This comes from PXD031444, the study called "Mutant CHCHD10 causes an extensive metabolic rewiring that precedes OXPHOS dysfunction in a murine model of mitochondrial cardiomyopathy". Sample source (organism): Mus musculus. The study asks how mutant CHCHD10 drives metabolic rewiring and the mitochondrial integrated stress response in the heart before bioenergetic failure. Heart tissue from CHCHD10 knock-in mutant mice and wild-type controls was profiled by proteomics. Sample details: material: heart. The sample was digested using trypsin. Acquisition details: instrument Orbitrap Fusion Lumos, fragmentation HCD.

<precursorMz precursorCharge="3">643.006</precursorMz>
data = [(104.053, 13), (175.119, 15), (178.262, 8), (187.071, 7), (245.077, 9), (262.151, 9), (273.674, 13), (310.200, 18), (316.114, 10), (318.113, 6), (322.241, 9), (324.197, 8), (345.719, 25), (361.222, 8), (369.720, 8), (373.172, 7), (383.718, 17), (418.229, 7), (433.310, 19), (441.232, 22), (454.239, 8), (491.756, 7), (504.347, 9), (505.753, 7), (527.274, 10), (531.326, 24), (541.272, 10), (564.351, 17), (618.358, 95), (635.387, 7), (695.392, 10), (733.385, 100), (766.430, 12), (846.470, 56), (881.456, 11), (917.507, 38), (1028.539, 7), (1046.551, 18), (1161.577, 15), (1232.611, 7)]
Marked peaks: 733.39: y7, 618.36: y6, 846.47: y8, 917.51: y9, 531.33: y5, 441.23: b5++, 433.31: b1, 1046.55: y10, 383.72: b4++, 564.35: b2, 175.12: y1, 1161.58: y11, 104.05: Imm-M, 273.67: b2-H2O++, 766.43: b4, 881.46: b5, 316.11: internal ADE, 695.39: b3, 541.27: b7++, 245.08: internal DE, 262.15: y2, 361.22: y3, 187.07: internal AD, 373.17: internal LDSG, 1232.61: y12, 1028.54: y10-H2O, 505.75: b6++, 318.11: internal MAD
Match: [+304.2071]-KMMADEALDSGLVSR
ID confidence: fairly high, 85%
Also possible: K[+304.2071]MMADEALDSGLVSR - very low, 15%
Localization is not certain.
Molecular formula: C74[13C]7H140N20[15N]2O27S2
Matched intensity: 82%
Bonds covered: 13 of 14
Protein: Delta(3,5)-Delta(2,4)-dienoyl-CoA isomerase, mitochondrial (Ech1, O35459)
Position in protein: 230-244
Measured neutral mass: 1925.996 Da